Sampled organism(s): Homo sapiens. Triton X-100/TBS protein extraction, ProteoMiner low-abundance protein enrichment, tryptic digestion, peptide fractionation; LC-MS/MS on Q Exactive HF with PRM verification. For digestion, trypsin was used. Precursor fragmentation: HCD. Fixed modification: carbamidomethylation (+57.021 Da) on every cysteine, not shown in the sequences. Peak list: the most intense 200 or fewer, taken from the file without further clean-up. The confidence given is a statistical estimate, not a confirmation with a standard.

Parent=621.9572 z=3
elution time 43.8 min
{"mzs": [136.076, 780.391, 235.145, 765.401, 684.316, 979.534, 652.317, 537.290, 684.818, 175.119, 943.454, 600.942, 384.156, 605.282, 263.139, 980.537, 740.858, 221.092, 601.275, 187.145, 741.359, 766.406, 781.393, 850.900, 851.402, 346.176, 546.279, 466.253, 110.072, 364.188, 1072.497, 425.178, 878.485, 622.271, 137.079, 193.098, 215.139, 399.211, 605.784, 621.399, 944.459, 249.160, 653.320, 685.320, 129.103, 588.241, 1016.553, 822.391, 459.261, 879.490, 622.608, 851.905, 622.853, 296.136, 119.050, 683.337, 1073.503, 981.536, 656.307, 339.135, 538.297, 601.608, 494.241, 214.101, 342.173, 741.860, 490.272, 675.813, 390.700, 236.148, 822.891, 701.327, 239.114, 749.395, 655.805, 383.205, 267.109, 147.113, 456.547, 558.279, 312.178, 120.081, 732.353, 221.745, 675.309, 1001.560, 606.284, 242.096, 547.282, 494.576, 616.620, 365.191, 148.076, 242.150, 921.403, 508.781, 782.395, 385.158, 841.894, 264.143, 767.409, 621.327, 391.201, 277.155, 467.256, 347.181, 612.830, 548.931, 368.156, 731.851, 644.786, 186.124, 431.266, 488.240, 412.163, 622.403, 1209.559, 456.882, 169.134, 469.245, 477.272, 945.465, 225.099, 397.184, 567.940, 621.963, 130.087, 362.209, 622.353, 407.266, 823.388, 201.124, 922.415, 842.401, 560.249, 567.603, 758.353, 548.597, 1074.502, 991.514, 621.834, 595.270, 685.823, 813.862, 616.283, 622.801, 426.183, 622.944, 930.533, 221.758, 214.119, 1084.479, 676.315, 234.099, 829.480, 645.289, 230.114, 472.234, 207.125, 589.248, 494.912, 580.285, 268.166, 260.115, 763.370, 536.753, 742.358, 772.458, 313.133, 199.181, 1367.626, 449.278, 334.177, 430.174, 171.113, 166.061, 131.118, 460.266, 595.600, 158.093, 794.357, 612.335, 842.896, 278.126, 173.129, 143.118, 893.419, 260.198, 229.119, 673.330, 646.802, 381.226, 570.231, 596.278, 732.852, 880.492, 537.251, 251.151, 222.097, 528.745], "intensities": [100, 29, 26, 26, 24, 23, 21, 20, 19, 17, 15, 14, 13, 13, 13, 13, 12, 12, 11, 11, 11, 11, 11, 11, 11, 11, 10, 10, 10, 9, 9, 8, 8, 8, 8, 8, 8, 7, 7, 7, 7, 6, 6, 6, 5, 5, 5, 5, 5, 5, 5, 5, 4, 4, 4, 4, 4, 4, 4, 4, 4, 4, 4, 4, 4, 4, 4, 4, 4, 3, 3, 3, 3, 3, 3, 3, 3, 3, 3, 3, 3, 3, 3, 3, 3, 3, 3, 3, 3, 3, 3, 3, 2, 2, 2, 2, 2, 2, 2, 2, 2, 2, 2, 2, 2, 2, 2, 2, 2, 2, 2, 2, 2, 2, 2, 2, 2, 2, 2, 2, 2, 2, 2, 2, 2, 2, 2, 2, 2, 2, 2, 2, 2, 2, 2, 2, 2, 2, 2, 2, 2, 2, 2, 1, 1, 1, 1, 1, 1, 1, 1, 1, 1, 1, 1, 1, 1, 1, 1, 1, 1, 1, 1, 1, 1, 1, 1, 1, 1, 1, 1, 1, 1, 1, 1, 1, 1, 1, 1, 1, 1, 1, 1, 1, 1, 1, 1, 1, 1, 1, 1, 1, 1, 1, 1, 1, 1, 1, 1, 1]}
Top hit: YGYIGTHEYPHFSHR
ID confidence: 99%
Elemental formula: C87H114N24O23; Monoisotopic mass: 1862.8489 Da; Explained intensity: 54%; Bonds covered: 14 of 14; Observed mass: 1862.850 Da
Peak annotations: 110.07 -> immonium H; 120.08 -> immonium F; 136.08 -> immonium Y; 137.08 -> immonium Y M+1; 143.12 -> int. IG-CO; 158.09 -> y1-NH3; 171.11 -> int. IG; 175.12 -> y1; 193.10 -> a2; 221.09 -> b2; 222.10 -> b2 M+1; 225.10 -> int. SH; 239.11 -> int. TH; 249.16 -> int. YI-CO; 267.11 -> int. HE; 277.16 -> int. YI; 278.13 -> int. GTH-H2O; 296.14 -> int. GTH; 312.18 -> y2; 334.18 -> int. GYI; 342.17 -> y5^2; 368.16 -> int. THE; 384.16 -> b3; 385.16 -> b3 M+1; 390.70 -> y6^2; 391.20 -> int. GYIG; 399.21 -> y3; 412.16 -> int. HEY-H2O; 425.18 -> int. GTHE; 426.18 -> int. GTHE M+1; 430.17 -> int. HEY; 472.23 -> y7^2; 494.24 -> y12^3; 494.58 -> y12^3 M+1; 494.91 -> y12^3 M+2; 536.75 -> y8^2; 537.25 -> y8^2 M+1; 546.28 -> y4; 547.28 -> y4 M+1; 548.60 -> y13^3; 548.93 -> y13^3 M+1; 567.60 -> y14^3; 567.94 -> y14^3 M+1; 605.28 -> y9^2; 605.78 -> y9^2 M+1; 606.28 -> int. PHFSH; 616.28 -> parent-NH3^3; 616.62 -> parent-NH3^3 M+1; 646.80 -> y10-H2O^2; 655.81 -> y10^2; 656.31 -> y10^2 M+1; 675.31 -> y11-H2O^2; 675.81 -> y11-H2O^2 M+1; 676.32 -> y11-H2O^2 M+2; 683.34 -> y5; 684.32 -> y11^2; 684.82 -> y11^2 M+1; 685.32 -> y11^2 M+2; 685.82 -> y11^2 M+3; 731.85 -> y12-H2O^2; 732.35 -> y12-H2O^2 M+1; 732.85 -> y12-H2O^2 M+2; 740.86 -> y12^2; 741.36 -> y12^2 M+1; 741.86 -> y12^2 M+2; 742.36 -> y12^2 M+3; 763.37 -> y6-NH3; 780.39 -> y6; 781.39 -> y6 M+1; 782.40 -> y6 M+2; 822.39 -> y13^2; 822.89 -> y13^2 M+1; 823.39 -> y13^2 M+2; 841.89 -> y14-H2O^2; 842.40 -> y14-H2O^2 M+1; 842.90 -> y14-H2O^2 M+2; 850.90 -> y14^2; 851.40 -> y14^2 M+1; 851.91 -> y14^2 M+2; 893.42 -> a8; 921.40 -> b8; 943.45 -> y7; 944.46 -> y7 M+1; 945.47 -> y7 M+2; 1072.50 -> y8; 1073.50 -> y8 M+1; 1074.50 -> y8 M+2; 1084.48 -> b9; 1209.56 -> y9; 1367.63 -> y11